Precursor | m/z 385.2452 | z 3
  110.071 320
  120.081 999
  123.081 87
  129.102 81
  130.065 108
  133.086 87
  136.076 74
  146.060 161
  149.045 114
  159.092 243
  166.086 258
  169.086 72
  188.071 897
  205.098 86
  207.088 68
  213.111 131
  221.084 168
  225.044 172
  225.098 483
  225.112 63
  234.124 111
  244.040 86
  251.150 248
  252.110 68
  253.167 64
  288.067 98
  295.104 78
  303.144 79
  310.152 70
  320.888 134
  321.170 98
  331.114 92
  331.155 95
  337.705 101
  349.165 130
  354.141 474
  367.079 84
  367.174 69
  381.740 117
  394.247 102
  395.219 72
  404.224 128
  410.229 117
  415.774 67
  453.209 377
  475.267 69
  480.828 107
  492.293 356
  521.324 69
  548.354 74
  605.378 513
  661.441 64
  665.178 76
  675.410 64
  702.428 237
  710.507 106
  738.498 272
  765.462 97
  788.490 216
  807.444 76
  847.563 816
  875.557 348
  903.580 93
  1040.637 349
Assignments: 166.086 (y1), 548.354 (y4), 661.441 (y5), 903.580 (y7), 1040.637 (y8), 251.150 (b2), 381.740 (b6++), 875.557 (b7), 847.563 (a7), 110.071 (immonium H), 120.081 (immonium F)
First choice: LHNKLRLLF
Posterior probability: 99%
Chemical formula: C55H92N16O11 | Explained intensity: 31% | Cleavages seen: 7 of 8 | Neutral mass: 1152.714 Da | Order taken from the database: N3-K4
Another precursor seems to contribute: SHEVPLRIGF, charge 3, m/z 385.55; its peaks: 225.098 (b2), 354.141 (b3), 453.209 (b4), 492.293 (y4), 605.378 (y5), 702.428 (y6)

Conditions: Organism of origin: Homo sapiens. Sample details: material: primary tumor tissue (colon); clinical group: colorectal adenocarcinoma; extract: HLA class I peptides (W6/32 immunoprecipitation). Proteolytic digestion was not part of the sample preparation. For these measurements the instrument was Orbitrap Ascend.